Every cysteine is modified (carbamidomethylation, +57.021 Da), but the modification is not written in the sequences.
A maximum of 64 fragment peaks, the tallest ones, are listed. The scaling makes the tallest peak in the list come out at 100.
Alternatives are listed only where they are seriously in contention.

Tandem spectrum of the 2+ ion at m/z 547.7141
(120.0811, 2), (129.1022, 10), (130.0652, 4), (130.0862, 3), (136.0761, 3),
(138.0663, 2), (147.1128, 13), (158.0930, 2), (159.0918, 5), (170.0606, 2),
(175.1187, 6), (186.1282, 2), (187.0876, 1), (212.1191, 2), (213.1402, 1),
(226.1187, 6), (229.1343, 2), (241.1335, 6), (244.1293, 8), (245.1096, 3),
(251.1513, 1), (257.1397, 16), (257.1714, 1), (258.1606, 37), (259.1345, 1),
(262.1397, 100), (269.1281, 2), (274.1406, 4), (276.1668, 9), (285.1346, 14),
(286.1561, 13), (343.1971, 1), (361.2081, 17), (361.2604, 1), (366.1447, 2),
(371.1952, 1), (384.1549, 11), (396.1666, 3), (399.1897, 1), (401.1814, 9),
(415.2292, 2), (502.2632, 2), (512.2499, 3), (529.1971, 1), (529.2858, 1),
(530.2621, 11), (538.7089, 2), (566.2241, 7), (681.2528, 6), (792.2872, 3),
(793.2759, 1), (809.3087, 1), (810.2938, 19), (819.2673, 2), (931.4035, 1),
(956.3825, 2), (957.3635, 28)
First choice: no reliable match
Precursor neutral mass: 1093.414 Da

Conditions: Species of origin: Dicentrarchus labrax. Proteins were digested with trypsin. The peptides were measured on Orbitrap Exploris 480.